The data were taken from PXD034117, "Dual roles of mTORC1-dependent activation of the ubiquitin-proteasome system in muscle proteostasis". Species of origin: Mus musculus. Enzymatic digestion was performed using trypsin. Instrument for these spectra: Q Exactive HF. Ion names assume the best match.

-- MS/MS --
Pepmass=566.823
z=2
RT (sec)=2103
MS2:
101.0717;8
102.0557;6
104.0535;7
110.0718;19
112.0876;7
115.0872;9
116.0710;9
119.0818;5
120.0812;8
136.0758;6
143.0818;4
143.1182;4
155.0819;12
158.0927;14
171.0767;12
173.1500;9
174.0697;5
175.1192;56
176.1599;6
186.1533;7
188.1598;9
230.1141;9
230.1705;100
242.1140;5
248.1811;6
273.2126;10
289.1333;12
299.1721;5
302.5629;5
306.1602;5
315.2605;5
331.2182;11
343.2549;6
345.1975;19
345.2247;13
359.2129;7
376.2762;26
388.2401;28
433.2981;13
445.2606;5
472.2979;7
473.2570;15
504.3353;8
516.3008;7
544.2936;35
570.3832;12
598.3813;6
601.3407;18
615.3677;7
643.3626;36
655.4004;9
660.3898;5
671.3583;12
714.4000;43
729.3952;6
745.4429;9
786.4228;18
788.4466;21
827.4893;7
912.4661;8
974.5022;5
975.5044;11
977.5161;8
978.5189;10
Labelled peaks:
y(1)	175.1192
y(2)	306.1602
y(6)	660.3898
y(7)	788.4466
b(1)	345.1975
b(2)	473.2570
b(3)	544.2936
b(4)	643.3626
b(5)	714.4000
b(6)	827.4893
y(1)-NH3	158.0927
y(2)-NH3	289.1333
a(2)	445.2606
a(3)	516.3008
a(4)	615.3677
int(QAV)	299.1721
imm. Q	101.0717
imm. M	104.0535
imm. R-NH3	112.0876
intact tag	230.1705
Best hit: [TMT6plex]-DQAVAIMR - very high, 99%
Modified residues: a TMT 6/10/11-plex tag on the N-terminus
Elemental formula: C45[13C]4H86N13[15N]O14S
Explained intensity: 50%
Bonds covered: 7 of 7
Source protein: Dipeptidase 1 (Dpep1, P31428)
Taxon: Mus musculus